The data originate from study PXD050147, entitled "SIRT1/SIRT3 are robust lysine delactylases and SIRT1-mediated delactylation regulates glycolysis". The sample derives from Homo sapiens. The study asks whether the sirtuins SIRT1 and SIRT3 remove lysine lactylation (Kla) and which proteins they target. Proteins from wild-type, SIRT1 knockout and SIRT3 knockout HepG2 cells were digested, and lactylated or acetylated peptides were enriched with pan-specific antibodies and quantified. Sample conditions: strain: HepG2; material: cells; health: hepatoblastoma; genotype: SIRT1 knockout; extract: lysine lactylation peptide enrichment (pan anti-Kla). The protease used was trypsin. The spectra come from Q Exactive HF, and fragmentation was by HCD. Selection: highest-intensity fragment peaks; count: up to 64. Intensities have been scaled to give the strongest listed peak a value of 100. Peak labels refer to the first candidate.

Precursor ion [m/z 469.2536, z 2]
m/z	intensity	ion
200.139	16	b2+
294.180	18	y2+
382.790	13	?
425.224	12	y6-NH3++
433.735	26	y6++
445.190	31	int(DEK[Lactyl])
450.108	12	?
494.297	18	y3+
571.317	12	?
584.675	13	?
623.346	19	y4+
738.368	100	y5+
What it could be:
1. AKDEK[Lactyl]FK [70%]
Observed mass: 936.493 Da